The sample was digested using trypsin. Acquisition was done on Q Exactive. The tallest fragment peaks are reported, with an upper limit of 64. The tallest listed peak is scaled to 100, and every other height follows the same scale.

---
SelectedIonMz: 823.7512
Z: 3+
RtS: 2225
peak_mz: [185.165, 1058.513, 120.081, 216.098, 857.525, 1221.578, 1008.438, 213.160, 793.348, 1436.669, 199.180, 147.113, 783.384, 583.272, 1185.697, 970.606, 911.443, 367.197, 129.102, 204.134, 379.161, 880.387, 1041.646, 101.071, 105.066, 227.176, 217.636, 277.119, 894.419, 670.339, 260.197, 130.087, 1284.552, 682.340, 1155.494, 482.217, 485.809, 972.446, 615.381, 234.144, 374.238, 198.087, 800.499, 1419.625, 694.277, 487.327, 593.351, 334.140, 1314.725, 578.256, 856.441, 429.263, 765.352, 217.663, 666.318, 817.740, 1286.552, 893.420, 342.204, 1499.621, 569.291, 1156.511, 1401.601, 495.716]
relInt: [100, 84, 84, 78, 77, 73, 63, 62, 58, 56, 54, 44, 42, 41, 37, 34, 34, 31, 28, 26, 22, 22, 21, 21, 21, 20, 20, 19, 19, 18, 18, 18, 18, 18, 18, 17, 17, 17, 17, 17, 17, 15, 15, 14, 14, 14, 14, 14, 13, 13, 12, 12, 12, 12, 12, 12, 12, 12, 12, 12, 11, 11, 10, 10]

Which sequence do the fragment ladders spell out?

The neutral mass of the precursor (m/z 823.7512, 3+) is 2468.232 Da.

y series read C-terminus first; origin at water plus a proton (19.018):
y1 147.113: +128.095 = K
y2 260.197: +113.084 = L/I
y3 374.238: +114.041 = N
y4 487.327: +113.089 = L/I
y5 615.381: +128.054 = Q
y6 800.499: +185.118 = K(+57.02)
y7 857.525: +57.026 = G
y8 970.606: +113.081 = L/I
y9 1041.646: +71.040 = A
y11 1185.697: +144.051 = possibly G + S
y12 1314.725: +129.028 = E
Final y -> MH+: 1154.51 = a gap of unknown composition

b series (read from the N-terminus; start 1.007, a proton):
b(n) 694.277: +693.270 = a gap of unknown composition
b(n) 793.348: +99.071 = V
b(n) 880.387: +87.039 = S
b(n) 1008.438: +128.051 = Q
b(n) 1155.494: +147.056 = F
b(n) 1284.552: +129.058 = E

These steps get as far as [693.270]VSQFE[144.051]ALGK(+57.02)QLNLK, leaving the gaps open. Each L may be isoleucine.

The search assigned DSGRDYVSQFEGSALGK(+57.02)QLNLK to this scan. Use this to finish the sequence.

693.270: DSGRDY, 693.272 by calculation
144.051: GS, 144.053 by calculation
The peptide's calculated mass is 2468.230 Da.

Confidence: 90%
Fragment ions: 101.071 imm. Q | 120.081 imm. F | 129.102 y(1)-H2O | 130.087 y(1)-NH3 | 147.113 y(1) | 198.087 internal GSA-H2O | 216.098 internal GSA | 260.197 y(2) | 334.140 internal FEG | 374.238 y(3) | 429.263 y(7)(2+) | 485.809 y(8)(2+) | 487.327 y(4) | 495.716 b(9)-H2O(2+) | 578.256 b(10)(2+) | 593.351 y(11)(2+) | 615.381 y(5) | 694.277 b(6) | 765.352 a(7) | 793.348 b(7) | 800.499 y(6) | 817.740 p-H2O(3+) | 857.525 y(7) | 880.387 b(8) | 970.606 y(8) | 1008.438 b(9) | 1041.646 y(9) | 1155.494 b(10) | 1185.697 y(11) | 1284.552 b(11) | 1314.725 y(12) | 1499.621 b(14)